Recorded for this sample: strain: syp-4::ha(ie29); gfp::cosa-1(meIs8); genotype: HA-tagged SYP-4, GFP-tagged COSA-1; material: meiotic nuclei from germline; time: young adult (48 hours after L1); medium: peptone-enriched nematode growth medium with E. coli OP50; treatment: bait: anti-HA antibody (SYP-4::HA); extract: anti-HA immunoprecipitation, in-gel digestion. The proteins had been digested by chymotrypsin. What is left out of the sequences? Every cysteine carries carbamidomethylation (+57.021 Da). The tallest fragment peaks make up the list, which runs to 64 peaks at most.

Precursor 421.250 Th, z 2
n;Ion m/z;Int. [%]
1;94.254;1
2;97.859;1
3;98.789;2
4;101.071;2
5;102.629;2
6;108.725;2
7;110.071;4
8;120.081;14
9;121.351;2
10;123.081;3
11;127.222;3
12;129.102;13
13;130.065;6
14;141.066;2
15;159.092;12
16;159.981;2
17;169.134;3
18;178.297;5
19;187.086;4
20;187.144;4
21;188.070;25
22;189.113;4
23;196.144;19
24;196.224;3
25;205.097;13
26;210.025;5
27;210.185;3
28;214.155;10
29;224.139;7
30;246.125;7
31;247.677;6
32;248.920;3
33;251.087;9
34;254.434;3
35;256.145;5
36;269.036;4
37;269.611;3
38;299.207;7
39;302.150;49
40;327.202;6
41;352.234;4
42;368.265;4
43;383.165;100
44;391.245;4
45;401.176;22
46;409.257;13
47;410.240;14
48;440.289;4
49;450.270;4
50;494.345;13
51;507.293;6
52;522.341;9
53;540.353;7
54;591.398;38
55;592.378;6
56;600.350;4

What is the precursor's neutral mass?
That works out to 840.485 Da: (m/z − 1.00728) × 2.

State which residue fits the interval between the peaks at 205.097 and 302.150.
Difference 97.053, in line with proline (P) (residue mass 97.053).

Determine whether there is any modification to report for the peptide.
No, none.

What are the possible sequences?
QIKGLPW
ID confidence: 0.95

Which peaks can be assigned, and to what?
205.097: y(1)
302.150: y(2)
600.350: y(5)
540.353: b(5)
187.086: y(1)-H2O
224.139: b(2)-H2O
352.234: b(3)-H2O
409.257: b(4)-H2O
410.240: b(4)-NH3
522.341: b(5)-H2O
101.071: a(1)
214.155: a(2)
299.207: internal-IKG
159.092: imm. W

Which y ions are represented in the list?
y1, y2 and y5.